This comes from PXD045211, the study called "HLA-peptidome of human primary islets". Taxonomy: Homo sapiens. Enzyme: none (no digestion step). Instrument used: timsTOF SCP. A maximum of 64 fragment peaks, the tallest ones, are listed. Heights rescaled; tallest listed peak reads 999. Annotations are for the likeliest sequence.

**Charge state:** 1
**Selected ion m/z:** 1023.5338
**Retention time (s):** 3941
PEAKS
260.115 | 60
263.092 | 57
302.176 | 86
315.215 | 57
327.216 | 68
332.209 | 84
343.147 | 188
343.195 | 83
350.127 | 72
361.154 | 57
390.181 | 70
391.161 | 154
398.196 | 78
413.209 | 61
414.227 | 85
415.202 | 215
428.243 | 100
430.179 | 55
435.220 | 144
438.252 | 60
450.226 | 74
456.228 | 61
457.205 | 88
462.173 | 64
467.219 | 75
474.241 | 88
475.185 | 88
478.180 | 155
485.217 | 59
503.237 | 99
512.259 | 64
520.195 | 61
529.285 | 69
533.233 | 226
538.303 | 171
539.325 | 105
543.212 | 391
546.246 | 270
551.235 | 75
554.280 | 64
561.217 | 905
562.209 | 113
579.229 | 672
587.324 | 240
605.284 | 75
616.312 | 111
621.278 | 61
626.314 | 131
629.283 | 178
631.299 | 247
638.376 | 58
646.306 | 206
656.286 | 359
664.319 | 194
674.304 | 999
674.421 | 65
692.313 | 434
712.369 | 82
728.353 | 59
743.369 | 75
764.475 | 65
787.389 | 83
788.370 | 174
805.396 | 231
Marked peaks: 478.18 b4, 579.23 b5, 692.31 b6, 805.40 b7, 561.22 b5-H2O, 562.21 b5-NH3, 674.30 b6-H2O, 787.39 b7-H2O, 788.37 b7-NH3, 551.24 a5, 664.32 a6, 343.15 internal MQT-H2O, 343.20 internal QTL, 361.15 internal MQT, 474.24 internal MQTL
Peptide candidates:
1. SMMQTLLTV, probability 99%
Mods: none
Precursor error: +12.2 ppm
Matched intensity: 45%
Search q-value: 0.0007
Protein: Melanoma-associated antigen D2 (MAGED2, Q9UNF1)
Neutral mass: 1022.527 Da